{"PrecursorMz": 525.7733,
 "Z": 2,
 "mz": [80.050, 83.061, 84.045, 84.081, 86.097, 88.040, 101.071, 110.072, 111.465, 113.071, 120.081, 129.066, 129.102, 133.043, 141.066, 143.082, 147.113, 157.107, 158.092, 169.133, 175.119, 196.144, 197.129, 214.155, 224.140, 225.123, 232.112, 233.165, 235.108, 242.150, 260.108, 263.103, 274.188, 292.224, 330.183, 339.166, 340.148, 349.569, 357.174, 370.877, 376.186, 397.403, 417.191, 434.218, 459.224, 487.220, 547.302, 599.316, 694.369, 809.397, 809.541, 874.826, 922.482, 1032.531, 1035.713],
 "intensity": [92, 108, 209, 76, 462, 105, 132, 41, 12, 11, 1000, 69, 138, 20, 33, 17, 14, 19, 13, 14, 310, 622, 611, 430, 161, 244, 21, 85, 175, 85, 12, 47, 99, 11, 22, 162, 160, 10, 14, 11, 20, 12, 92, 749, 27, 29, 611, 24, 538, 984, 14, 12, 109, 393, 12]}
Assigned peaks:
120.081,Imm-F
809.397,y6
434.218,y3
547.302,y4
694.369,y5
86.097,Imm-L/I
214.155,a2
175.119,y1
225.123,b2-NH3
84.045,Imm-Q-NH3
235.108,internal-DF-CO
339.166,b3-H2O
224.140,b2-H2O
340.148,b3-NH3
101.071,a1
922.482,y7
88.040,Imm-D
274.188,y2
417.191,y3-NH3
242.150,b2
263.103,internal-DF
487.220,b4-NH3
599.316,b5-H2O
232.112,internal-C[Carbamidomethyl]V-CO
376.186,internal-LDF
133.043,Imm-C(cam)
157.107,y1-H2O
357.174,b3
158.092,y1-NH3
260.108,internal-C[Carbamidomethyl]V
Peptide call: QLDFIC[Carbamidomethyl]VR
Probability correct: 0.99
PTMs: carbamidomethylation on C6 | Formula: C46H75N13O13S | Calculated monoisotopic mass: 1049.5328 Da | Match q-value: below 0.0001 | Protein: Putative isocitrate/isopropylmalate dehydrogenase (icd, A0A060HKT0) | Position in protein: 112-119

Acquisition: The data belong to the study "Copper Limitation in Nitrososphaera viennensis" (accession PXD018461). In terms of species, the sample is from Nitrososphaera viennensis EN76. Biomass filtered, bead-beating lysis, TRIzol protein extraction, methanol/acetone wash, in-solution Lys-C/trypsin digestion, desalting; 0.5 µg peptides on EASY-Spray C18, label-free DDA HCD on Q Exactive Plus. The sample: strain: EN76; material: cells; treatment: copper limitation (TETA chelator); time: 13 days; extract: TRIzol protein extract. Digest: trypsin. The peptides were measured on Q Exactive Plus. The peak lists were processed by MaxQuant, which moves fragments of known charge to their 1+ m/z.